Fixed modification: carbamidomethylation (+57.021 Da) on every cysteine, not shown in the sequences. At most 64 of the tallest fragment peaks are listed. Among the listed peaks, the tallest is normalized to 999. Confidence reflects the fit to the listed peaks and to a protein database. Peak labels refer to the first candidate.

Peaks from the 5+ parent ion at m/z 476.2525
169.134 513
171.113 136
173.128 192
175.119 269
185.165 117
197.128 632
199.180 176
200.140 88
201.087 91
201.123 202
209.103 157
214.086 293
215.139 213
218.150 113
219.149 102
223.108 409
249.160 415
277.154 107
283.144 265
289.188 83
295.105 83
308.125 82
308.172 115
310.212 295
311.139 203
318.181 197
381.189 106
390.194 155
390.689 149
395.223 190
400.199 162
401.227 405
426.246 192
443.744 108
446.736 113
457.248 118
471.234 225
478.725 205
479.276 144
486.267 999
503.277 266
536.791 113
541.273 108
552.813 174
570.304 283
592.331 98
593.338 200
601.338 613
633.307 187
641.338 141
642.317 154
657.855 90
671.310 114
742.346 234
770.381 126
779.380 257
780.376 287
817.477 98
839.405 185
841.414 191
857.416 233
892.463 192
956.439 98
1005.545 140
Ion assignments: [(218.150, "y2"), (289.188, "y3"), (426.246, "y4"), (541.273, "y5"), (642.317, "y6"), (779.380, "y7"), (390.194, "y7++"), (892.463, "y8"), (446.736, "y8++"), (1005.545, "y9"), (503.277, "y9++"), (552.813, "y10++"), (601.338, "y11++"), (401.227, "y11+++"), (400.199, "b3"), (471.234, "b4"), (570.304, "b5"), (641.338, "b6"), (770.381, "b7"), (857.416, "b8"), (200.140, "y2-H2O"), (201.123, "y2-NH3"), (381.189, "y7-H2O++"), (592.331, "y11-H2O++"), (839.405, "b8-H2O"), (308.125, "internal-SYG"), (308.172, "internal-VHA"), (310.212, "internal-PVI")]
Hits:
* YVHAVAESYGVPVILHTDHAAK - 99%
Chemical formula: C109H165N29O31; Calculated mass: 2376.2226 Da; Protein match: Fructose-bisphosphate aldolase (fbaA, B6EMW3); Position in protein: 92-113; Species: Aliivibrio salmonicida

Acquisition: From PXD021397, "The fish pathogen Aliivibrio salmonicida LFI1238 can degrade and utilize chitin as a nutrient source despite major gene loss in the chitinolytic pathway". Source organism: Aliivibrio salmonicida LFI1238. Sample details: strain: LFI1238; medium: minimal medium with 1% beta-chitin as sole carbon source; time: mid-exponential phase. Proteolysis: trypsin. The spectra come from Q Exactive, and fragmentation was by HCD.